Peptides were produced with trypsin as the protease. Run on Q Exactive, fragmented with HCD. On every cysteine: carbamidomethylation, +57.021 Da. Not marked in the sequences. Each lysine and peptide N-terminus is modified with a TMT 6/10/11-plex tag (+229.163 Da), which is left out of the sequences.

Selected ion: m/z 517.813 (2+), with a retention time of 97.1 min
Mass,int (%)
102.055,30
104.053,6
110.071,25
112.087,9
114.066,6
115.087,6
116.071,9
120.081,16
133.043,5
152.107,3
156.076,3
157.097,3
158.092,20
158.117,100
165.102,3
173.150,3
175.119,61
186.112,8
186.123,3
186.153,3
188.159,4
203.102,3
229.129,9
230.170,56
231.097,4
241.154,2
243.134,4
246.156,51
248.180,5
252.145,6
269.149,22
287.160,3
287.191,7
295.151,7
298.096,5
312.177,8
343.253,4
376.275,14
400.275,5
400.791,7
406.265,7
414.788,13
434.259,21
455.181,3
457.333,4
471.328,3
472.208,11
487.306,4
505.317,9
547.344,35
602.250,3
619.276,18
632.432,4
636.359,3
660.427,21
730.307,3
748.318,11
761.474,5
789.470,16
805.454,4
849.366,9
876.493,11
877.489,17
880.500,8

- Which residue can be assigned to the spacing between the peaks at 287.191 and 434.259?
  Subtraction gives 147.068, which matches the residue mass of phenylalanine (F) (147.068).

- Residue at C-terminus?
  Arginine, R.

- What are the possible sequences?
  GFLLEAR
Match probability: 0.99

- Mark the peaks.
  102.06 -> immonium E, 112.09 -> immonium R-NH3, 120.08 -> immonium F, 158.09 -> y_1-NH3, 175.12 -> y_1, 229.13 -> y_2-NH3, 230.17 -> whole tag, 246.16 -> y_2, 287.19 -> b_1, 406.27 -> a_2, 434.26 -> b_2, 547.34 -> b_3, 632.43 -> a_4, 660.43 -> b_4, 761.47 -> a_5, 789.47 -> b_5

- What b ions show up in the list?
  b1, b2, b3, b4 and b5.

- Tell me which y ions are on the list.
  y1 and y2.